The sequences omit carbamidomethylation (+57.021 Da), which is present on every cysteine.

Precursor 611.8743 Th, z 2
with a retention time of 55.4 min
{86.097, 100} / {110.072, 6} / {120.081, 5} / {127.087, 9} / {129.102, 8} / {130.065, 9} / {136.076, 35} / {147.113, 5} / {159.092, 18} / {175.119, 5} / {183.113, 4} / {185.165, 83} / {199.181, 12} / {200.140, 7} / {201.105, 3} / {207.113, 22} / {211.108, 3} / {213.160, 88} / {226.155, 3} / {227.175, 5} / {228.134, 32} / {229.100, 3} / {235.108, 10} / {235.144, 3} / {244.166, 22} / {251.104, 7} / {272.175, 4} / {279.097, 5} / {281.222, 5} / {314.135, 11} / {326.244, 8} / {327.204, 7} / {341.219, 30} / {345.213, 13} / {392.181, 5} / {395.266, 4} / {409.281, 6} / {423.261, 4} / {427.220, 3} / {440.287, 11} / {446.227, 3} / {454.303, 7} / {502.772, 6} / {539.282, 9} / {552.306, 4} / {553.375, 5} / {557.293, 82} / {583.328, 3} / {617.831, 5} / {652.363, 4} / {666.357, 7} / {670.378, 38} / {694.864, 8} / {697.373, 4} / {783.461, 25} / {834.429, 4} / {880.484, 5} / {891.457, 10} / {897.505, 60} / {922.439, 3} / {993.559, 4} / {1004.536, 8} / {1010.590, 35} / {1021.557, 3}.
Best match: VLINLLPDTPK (0.99)
PTMs: none
Theoretical neutral mass: 1221.7333 Da
Precursor mass error: +0.6 ppm
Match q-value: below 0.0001
Observed mass: 1221.734 Da
Order not fixed by the main ion series: V1-L2, P7-D8
Peak assignments:
147.11 → y1
244.17 → y2
345.21 → y3
557.29 → y5
670.38 → y6
783.46 → y7
897.51 → y8
1010.59 → y9
213.16 → b2
326.24 → b3
440.29 → b4
553.38 → b5
129.10 → y1-H2O
226.16 → y2-H2O
327.20 → y3-H2O
539.28 → y5-H2O
652.36 → y6-H2O
880.48 → y8-NH3
993.56 → y9-NH3
423.26 → b4-NH3
185.17 → a2
199.18 → internal LI-CO
200.14 → internal IN-CO
227.18 → internal LI
228.13 → internal IN
314.14 → internal PDT
341.22 → internal LIN
427.22 → internal LPDT
454.30 → internal LINL
86.10 → imm L/I
Probably co-isolated: AYIDYVGSWGPMVLGHNHSAIR, 4+, precursor 611.56. Ions: y1 175.12, b2 235.11, y5 583.33, y6 697.37, y7 834.43, y8 891.46, y9 1004.54

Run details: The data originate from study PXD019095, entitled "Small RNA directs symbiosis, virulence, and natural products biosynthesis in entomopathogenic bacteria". The material is from Photorhabdus laumondii. Cleaved with trypsin. Instrument = Q Exactive.